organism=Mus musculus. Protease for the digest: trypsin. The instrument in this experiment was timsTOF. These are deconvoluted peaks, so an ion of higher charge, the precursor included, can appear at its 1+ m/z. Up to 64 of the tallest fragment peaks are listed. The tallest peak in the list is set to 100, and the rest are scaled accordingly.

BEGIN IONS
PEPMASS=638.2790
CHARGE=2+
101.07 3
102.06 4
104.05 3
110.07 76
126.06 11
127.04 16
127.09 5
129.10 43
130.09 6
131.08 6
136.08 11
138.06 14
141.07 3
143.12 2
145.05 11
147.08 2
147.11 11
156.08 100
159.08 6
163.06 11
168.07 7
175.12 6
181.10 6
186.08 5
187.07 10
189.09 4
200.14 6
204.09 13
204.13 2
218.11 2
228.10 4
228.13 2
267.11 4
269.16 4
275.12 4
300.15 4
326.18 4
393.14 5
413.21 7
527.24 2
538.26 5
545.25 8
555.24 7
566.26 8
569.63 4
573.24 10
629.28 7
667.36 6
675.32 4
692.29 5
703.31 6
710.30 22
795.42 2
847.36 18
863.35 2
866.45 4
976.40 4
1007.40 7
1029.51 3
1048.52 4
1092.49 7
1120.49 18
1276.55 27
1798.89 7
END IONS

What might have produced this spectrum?
1. GEIEHHC[Carbamidomethyl]SGLH, very strong

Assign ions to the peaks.
156.08 -> y1 | 110.07 -> imm. H | 710.30 -> y6 | 1120.49 -> b10 | 847.36 -> y7 | 573.24 -> y5 | 187.07 -> b2 | 566.26 -> b5 | 545.25 -> y9²⁺ | 1092.49 -> a10 | 1007.40 -> b9 | 629.28 -> precursor-H2O²⁺ | 413.21 -> y4 | 555.24 -> y5-H2O | 159.08 -> a2 | 703.31 -> b6 | 692.29 -> y6-H2O | 538.26 -> a5 | 300.15 -> b3 | 976.40 -> y8 | 102.06 -> imm. E | 675.32 -> a6 | 326.18 -> y3 | 269.16 -> y2 | 267.11 -> internal EH | 275.12 -> internal HH | 863.35 -> b7

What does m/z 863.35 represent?
m/z 863.35 represents b7, namely the first 7 residues (GEIEHHC), charge 1+.

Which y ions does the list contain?
y1, y2, y3, y4, y5, y6, y7, y8 and y9.